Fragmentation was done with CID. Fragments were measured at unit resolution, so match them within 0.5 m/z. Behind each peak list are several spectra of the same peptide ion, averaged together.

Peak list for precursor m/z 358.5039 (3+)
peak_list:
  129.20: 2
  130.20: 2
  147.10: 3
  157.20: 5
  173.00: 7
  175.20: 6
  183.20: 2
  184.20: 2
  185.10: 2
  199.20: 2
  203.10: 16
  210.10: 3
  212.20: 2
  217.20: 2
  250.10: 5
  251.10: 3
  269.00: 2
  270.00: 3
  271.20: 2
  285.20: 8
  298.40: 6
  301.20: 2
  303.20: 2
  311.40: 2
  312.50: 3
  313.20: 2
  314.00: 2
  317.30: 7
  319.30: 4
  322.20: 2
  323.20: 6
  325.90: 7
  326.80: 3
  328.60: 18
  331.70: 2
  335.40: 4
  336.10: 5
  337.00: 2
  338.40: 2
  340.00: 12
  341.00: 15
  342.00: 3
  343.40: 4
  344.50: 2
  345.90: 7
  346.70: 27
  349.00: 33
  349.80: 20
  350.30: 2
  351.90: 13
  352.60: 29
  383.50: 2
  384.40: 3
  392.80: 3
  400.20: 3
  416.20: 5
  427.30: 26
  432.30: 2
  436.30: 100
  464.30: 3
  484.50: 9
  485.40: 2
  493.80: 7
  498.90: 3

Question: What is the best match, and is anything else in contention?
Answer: SDSQSHISGR (99%)

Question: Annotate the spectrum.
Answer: 432.30 -> y_4 | 328.60 -> y_6++ | 436.30 -> y_8++ | 203.10 -> b_2 | 427.30 -> y_8-H2O++ | 352.60 -> precursor-H2O+++

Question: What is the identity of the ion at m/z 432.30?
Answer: The signal at m/z 432.30 is annotated y_4: the last 4 residues (ISGR), charge 1+.

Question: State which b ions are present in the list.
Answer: b2.